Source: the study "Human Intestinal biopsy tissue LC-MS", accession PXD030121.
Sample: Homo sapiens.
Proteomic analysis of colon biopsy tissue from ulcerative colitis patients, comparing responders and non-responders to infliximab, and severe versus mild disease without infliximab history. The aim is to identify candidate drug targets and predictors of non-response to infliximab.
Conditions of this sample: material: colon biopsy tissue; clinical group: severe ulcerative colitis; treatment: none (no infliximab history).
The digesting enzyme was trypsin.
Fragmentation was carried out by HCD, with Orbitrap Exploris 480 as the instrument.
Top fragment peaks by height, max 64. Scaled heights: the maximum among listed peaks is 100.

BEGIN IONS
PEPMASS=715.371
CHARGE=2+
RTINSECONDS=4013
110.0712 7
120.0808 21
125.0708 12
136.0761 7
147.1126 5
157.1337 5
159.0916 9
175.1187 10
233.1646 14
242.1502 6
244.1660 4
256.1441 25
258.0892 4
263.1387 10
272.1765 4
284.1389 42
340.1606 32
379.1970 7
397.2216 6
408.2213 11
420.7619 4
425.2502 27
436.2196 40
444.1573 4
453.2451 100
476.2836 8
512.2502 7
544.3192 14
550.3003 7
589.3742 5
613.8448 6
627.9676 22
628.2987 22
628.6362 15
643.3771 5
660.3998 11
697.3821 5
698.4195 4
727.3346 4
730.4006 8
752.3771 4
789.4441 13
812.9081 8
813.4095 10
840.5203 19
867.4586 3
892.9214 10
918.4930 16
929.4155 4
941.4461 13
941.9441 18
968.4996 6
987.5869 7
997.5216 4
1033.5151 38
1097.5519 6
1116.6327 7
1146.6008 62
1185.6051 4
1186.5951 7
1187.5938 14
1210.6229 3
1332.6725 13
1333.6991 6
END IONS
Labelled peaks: 175.1187 is y1, 476.2836 is y4, 589.3742 is y5, 660.3998 is y6, 789.4441 is y7, 918.4930 is y8, 1033.5151 is y9, 1146.6008 is y10, 1332.6725 is y11, 284.1389 is b2, 397.2216 is b3, 512.2502 is b4, 643.3771 is y6-17, 256.1441 is a2, 159.0916 is imm. W
Match: PWLDEEAISTLR 0.99
Formula: C64H100N16O21
Theoretical neutral mass: 1428.7249 Da
Backbone bonds with an ion: 9 of 11
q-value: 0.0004
Protein match: Cyclic GMP-AMP phosphodiesterase SMPDL3A (SMPDL3A, Q92484)
Position in protein: 177-188
Organism: Homo sapiens